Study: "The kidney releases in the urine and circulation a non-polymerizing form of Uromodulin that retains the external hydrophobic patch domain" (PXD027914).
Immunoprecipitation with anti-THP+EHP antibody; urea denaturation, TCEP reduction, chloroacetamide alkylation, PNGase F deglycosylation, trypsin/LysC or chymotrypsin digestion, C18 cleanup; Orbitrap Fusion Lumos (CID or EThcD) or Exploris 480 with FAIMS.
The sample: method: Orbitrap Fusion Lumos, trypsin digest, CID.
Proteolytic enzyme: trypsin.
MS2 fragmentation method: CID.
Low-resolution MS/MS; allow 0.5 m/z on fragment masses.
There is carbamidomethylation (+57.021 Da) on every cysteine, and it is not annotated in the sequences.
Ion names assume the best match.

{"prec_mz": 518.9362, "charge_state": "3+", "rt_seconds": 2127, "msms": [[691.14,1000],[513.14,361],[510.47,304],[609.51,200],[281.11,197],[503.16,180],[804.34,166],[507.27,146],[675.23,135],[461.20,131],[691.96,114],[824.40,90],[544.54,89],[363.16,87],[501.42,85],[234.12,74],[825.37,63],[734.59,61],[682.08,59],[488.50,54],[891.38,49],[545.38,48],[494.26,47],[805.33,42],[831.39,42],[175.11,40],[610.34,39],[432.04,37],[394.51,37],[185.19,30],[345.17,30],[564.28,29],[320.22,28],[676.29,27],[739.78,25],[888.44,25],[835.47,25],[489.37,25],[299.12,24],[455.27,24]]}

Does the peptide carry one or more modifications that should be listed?
No, there is none to report.

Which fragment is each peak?
y8²⁺	432.04
y9²⁺	488.50
y10²⁺	544.54
y11²⁺	609.51
y12²⁺	691.14
y12³⁺	461.20
y13²⁺	734.59
b2	175.11
b8	891.38
b6-H2O	675.23
precursor-H2O³⁺	513.14

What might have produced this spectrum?
SSYELIVVAHDHGK
Assignment confidence: high

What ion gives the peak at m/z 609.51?
mz=609.51; ion=y11²⁺; description=the last 11 residues (ELIVVAHDHGK), charge 2+